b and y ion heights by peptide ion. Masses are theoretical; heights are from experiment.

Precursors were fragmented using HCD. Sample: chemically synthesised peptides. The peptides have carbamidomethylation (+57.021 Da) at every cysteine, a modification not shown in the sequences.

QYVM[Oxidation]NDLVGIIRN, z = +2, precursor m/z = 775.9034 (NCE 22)
133.061; 20 = y1,
289.162; 400 = y2,
292.129; 260 = b2,
391.198; 170 = b3,
402.246; 699 = y3,
515.330; 100 = y4,
538.233; 60 = b4,
572.352; 999 = y5,
580.808; 160 = y10(2+),
630.342; 170 = y11(2+),
652.276; 20 = b5,
671.420; 340 = y6,
709.877; 230 = b12(2+),
711.874; 60 = y12(2+),
784.504; 190 = y7,
880.387; 40 = b7,
899.531; 120 = y8,
979.455; 120 = b8,
1013.574; 230 = y9,
1036.477; 20 = b9,
1149.561; 90 = b10,
1160.609; 230 = y10,
1259.678; 210 = y11,
1262.645; 50 = b11

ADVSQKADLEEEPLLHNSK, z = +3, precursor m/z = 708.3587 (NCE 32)
147.113; 80 = y1,
187.071; 120 = b2,
234.145; 60 = y2,
286.140; 160 = b3,
348.188; 160 = y3,
373.172; 70 = b4,
404.737; 549 = y7(2+),
464.740; 40 = b9(2+),
485.247; 390 = y4,
501.230; 60 = b5,
529.262; 50 = b10(2+),
598.331; 390 = y5,
629.325; 100 = b6,
700.362; 80 = b7,
711.415; 160 = y6,
808.468; 999 = y7,
811.923; 40 = y14(2+),
815.389; 340 = b8,
919.468; 190 = y16(2+),
928.473; 160 = b9,
937.510; 100 = y8,
969.002; 60 = y17(2+),
1057.516; 140 = b10,
1066.553; 110 = y9,
1186.559; 90 = b11,
1195.595; 50 = y10,
1315.601; 90 = b12,
1494.743; 40 = y13

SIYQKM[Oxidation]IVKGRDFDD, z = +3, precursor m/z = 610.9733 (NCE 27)
201.123; 148 = b2,
606.290; 74 = y10(2+),
670.337; 148 = y11(2+),
724.290; 111 = y6,
734.367; 148 = y12(2+),
815.898; 999 = y13(2+),
852.385; 111 = y7